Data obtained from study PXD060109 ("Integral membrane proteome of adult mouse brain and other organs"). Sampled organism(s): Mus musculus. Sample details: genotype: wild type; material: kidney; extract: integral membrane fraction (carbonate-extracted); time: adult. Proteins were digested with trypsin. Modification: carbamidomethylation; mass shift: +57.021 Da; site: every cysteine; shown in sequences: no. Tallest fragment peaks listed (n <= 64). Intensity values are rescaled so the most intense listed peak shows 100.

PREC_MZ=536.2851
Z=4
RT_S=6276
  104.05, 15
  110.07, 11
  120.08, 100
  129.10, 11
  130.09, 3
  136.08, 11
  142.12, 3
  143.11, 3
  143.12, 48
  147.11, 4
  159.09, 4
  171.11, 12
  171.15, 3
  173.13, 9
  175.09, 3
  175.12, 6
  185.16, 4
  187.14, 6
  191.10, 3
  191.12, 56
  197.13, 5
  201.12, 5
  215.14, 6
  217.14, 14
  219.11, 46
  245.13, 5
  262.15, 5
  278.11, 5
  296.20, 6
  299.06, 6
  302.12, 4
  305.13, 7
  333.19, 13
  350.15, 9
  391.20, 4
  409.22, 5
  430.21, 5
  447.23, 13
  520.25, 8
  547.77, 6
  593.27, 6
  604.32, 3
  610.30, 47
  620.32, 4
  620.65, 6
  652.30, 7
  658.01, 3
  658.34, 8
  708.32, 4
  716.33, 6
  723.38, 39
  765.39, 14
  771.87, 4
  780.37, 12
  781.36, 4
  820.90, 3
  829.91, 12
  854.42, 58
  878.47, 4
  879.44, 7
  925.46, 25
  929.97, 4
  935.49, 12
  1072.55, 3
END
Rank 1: AVLTVVKDEDHGILDQFSR
Reliability: very strong, 99%
Mods: none | Formula: C94H152N26O31 | Theoretical neutral mass: 2141.1117 Da | Precursor mass error: -0.2 ppm | Explained intensity: 38% | Bonds covered: 14 of 18 | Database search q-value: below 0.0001 | Protein: PALM2-AKAP2 fusion protein (Pakap, O54931) | Residues: 659-677 | Species: Mus musculus | Observed mass: 2141.111 Da | Order not fixed by the main ion series: A1-V2, D8-D10, D15-Q16
Identified fragments: 175.12: y1 +R, 262.15: y2 +S, 409.22: y3 +F, 652.30: y5 +DQ, 765.39: y6 +L, 878.47: y7 +I, 935.49: y8 +G, 1072.55: y9 +H, 716.33: y12(2+) +DED, 780.37: y13(2+) +K, 829.91: y14(2+) +V, 879.44: y15(2+) +V, 929.97: y16(2+) +T, 620.32: y16(3+), 658.01: y17(3+) +L, 171.11: b2 +AV, 604.32: b11(2+), 520.25: y4-NH3, 771.87: y13-NH3(2+), 820.90: y14-H2O(2+), 143.12: a2, 110.07: Imm-H, 120.08: Imm-F, 620.65: y16(3+)+i
Likely also present: FAMIYNWK (2+), giving 147.11: y1, 219.11: b2, 333.19: y2, 350.15: b3, 447.23: y3, 610.30: y4, 723.38: y5, 854.42: y6, 925.46: y7